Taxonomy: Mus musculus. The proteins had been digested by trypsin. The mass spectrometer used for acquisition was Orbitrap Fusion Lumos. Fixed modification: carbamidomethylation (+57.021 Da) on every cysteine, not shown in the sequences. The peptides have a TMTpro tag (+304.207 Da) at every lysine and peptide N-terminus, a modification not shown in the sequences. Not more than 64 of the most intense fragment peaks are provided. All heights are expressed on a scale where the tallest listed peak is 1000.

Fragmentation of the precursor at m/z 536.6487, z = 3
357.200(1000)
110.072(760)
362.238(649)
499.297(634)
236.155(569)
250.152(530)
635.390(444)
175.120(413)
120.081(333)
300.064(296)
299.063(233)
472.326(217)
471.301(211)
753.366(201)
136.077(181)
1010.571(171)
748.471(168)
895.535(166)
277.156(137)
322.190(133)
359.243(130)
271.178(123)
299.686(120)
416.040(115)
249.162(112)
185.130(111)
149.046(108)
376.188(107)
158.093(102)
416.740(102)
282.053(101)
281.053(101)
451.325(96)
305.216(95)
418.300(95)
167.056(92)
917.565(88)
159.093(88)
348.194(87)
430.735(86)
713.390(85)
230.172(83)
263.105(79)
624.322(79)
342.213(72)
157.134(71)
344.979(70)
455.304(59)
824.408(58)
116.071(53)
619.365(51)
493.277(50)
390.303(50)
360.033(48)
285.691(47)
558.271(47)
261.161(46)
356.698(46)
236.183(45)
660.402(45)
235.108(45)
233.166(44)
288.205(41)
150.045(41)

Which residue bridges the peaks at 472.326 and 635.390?
The residue matching the gap of 163.064 is tyrosine (Y), residue mass 163.063.

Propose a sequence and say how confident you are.
GHVDFIYLALR (confidence 99%)

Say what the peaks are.
110.072	imm H
120.081	imm F
136.077	imm Y
157.134	internal LA-CO
158.093	y1-NH3
175.120	y1
185.130	internal LA
233.166	internal FI-CO
235.108	internal DF-CO
249.162	internal IY-CO
250.152	b2 2+
261.161	internal FI
263.105	internal DF
271.178	y2-NH3
277.156	internal IY
288.205	y2
299.686	b3 2+
305.216	cleaved tag
342.213	y3-NH3
348.194	b4-H2O 2+
357.200	b4 2+
359.243	y3
362.238	b1
376.188	internal DFI
430.735	b5 2+
455.304	y4-NH3
471.301	a2
472.326	y4
499.297	b2
635.390	y5
713.390	b4
748.471	y6
895.535	y7
1010.571	y8

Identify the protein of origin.
Evolutionarily conserved signaling intermediate in Toll pathway, mitochondrial (Ecsit, Q9QZH6), residues 105 to 115.